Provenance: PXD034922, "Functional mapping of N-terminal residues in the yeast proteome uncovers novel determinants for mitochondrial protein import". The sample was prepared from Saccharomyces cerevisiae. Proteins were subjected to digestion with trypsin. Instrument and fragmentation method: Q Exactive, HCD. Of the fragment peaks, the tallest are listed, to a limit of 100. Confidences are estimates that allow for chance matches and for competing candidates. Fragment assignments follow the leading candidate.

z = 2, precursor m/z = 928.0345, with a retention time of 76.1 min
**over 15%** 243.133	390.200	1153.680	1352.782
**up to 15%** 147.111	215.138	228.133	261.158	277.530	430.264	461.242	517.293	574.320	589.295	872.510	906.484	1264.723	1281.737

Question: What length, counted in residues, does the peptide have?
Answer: Its length is 17 residues.

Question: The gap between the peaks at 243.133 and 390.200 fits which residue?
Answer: Between the peaks lies a gap of 147.067, matching phenylalanine (F), for which the residue mass is 147.068.

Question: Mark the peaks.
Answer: 147.111 (y(1)), 430.264 (y(4)), 517.293 (y(5)), 872.510 (y(8)), 1153.680 (y(11)), 1281.737 (y(12)), 1352.782 (y(13)), 243.133 (b(2)), 390.200 (b(3)), 574.320 (b(5)), 1264.723 (y(12)-NH3), 215.138 (a(2)), 261.158 (LF internal)

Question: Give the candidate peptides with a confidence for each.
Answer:
  ELFLAQPALLELSPSVK (confident, 99%)

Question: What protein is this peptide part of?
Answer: Serine/threonine-protein phosphatase PP-Z2 (PPZ2, P33329), residues 434 to 450.